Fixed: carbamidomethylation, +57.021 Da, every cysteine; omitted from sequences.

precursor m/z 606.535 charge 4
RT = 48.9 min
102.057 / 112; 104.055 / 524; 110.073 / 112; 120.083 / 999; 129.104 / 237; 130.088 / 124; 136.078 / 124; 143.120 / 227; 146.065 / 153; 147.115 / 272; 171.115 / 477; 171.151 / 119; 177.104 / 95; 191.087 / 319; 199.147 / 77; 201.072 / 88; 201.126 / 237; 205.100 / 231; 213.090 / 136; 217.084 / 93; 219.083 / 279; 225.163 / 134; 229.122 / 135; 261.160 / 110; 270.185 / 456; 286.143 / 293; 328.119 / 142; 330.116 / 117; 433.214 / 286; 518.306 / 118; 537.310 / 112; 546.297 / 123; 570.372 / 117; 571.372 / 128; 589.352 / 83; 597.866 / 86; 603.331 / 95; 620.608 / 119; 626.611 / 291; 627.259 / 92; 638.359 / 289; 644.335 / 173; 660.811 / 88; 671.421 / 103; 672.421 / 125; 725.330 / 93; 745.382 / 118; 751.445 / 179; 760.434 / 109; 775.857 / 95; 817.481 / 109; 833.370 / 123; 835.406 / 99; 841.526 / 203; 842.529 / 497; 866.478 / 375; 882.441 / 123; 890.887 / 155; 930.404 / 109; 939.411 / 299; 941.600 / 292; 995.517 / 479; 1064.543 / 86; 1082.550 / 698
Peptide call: FGLDLPN(+0.98)DTEDWHHTPEEAAK (prob. 98%)
Modifications: deamidation on N7 | Intensity explained: 39% | Cleavages seen: 12 of 20 | Protein's organism: Carnobacterium maltaromaticum | Measured neutral mass: 2422.111 Da | Stretches of unproven order: F1-G2, L3-D4, D11-H13, P16-A20
Fragment ions: E immonium = 102.057, H immonium = 110.073, F immonium = 120.083, y1-H2O = 129.104, y1-NH3 = 130.088, y1 = 147.115, a2 = 177.104, y2-NH3 = 201.126, b2 = 205.100, internal GLD = 286.143, internal PN(+0.98)D = 328.119, b4 = 433.214, a5 = 518.306, b5 = 546.297, y16 3+ = 626.611, y6 = 644.335, y11 2+ = 660.811, y12 2+ = 725.330, y7 = 745.382, y13 2+ = 775.857, y14 2+ = 833.370, y8 = 882.441, y15 2+ = 890.887, b16-NH3 2+ = 930.404, y16 2+ = 939.411

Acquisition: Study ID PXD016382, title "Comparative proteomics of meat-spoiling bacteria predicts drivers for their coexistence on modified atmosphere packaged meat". Conditions of this sample: material: bacterial cells; medium: meat simulation medium; time: exponential growth phase. enzyme=trypsin. For these measurements the instrument was Q Exactive HF-X and fragmentation was done by HCD.